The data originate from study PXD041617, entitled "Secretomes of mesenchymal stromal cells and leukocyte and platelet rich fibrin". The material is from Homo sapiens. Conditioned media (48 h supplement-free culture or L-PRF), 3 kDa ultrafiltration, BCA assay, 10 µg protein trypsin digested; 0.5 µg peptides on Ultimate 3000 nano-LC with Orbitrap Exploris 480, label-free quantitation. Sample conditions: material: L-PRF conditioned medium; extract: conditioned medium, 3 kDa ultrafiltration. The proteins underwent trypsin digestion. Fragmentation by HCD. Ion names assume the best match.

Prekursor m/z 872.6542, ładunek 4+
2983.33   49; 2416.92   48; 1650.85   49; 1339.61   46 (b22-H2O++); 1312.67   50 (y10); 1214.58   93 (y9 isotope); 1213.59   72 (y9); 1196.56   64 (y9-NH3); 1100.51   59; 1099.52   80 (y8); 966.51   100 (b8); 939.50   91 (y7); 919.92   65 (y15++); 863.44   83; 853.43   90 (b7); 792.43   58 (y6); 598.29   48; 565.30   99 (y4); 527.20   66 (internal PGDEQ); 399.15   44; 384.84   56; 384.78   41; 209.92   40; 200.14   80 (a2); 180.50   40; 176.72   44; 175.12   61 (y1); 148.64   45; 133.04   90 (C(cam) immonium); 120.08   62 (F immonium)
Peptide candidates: {"NIWRDPALC[Carbamidomethyl]C[Carbamidomethyl]YLSPGDEQVNC[Carbamidomethyl]FNINYLR": "highly likely"}
Calculated mass: 3486.5908 Da | Error: -0.9 ppm | Backbone bonds with an ion: 10 of 27 | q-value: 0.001 | From protein: Extracellular matrix protein 1 (ECM1, Q16610) | Location: 478-505 | Taxon: Homo sapiens | Precursor neutral mass: 3486.588 Da